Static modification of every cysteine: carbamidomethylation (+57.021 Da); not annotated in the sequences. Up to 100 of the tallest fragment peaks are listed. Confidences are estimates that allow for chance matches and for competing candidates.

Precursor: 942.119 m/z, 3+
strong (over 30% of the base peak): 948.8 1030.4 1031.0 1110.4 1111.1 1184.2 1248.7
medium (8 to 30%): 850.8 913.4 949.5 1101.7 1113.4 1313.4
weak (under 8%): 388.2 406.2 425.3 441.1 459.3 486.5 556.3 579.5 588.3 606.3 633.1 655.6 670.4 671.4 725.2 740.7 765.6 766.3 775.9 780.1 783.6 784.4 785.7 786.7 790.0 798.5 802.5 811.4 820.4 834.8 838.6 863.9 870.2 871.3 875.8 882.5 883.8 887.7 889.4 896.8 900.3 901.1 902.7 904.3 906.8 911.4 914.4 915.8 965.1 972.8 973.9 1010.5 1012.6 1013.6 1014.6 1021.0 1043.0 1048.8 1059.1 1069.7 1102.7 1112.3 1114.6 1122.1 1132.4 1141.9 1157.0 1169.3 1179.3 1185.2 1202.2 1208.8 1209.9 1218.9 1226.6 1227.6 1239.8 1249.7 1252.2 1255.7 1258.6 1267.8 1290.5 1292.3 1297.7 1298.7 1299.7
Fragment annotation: 425.3: y3; 556.3: y4; 784.4: y6; 913.4: y7; 1113.4: y9; 1226.6: y10; 1297.7: y11; 850.8: y14^2; 948.8: y16^2; 1030.4: y17^2; 1110.4: y18^2; 459.3: b4; 606.3: b5; 914.4: y7 iso1; 1114.6: y9 iso1
ID: SLEEFCYPVECLALTVEEVMHIR (near certain)
Modifications: only the fixed ones
Elemental formula: C124H194N30O39S3
Matched intensity: 37%
Cleavages seen: 12 of 22
Stretches of unproven order: S1-E4, P8-V9, E10-L12, T15-V16, E18-V19, H21-R23

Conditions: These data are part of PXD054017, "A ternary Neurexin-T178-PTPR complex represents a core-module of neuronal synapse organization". The study's record names Mus musculus and Rattus norvegicus. Sample details: material: brain membrane fraction; genotype: NRX3 knockout; treatment: affinity purification with anti-NRX3; method: Orbitrap Elite, CID top10. The digesting enzyme was trypsin. Fragmentation was carried out by CID. MS2 resolution: low (0.5 m/z tolerance).